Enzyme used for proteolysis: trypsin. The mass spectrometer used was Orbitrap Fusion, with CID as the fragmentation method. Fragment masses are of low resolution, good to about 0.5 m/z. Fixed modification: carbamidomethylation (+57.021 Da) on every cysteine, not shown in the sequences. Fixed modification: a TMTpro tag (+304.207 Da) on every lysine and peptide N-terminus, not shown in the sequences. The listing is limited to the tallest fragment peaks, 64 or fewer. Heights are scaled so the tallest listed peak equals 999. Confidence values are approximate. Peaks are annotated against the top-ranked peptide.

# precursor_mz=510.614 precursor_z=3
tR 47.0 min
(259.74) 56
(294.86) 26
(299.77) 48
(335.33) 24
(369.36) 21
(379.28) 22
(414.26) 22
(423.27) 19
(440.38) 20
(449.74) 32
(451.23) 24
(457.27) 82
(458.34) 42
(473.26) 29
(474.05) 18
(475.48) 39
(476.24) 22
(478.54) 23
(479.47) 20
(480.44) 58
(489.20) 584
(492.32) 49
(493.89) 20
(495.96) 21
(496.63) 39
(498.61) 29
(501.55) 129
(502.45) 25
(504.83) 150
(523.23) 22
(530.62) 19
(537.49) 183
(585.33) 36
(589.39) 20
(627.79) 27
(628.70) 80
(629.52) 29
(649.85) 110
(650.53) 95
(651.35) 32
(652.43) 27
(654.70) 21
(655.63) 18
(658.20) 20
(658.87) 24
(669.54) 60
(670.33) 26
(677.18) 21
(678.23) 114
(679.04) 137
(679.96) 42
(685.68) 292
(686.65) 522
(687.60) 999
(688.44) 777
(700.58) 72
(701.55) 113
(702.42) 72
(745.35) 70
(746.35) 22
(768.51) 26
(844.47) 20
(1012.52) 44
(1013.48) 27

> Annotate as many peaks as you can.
{"457.27": "y4", "473.26": "b6^2+", "504.83": "precursor-18^3+", "537.49": "b7^2+", "585.33": "y5", "649.85": "b9^2+", "678.23": "b10^2+", "686.65": "b4", "745.35": "y6", "746.35": "y6 iso1", "844.47": "y7", "1012.52": "y9", "1013.48": "y9 iso1"}

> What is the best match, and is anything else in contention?
GRPAVCQPQGR
P(correct): 99%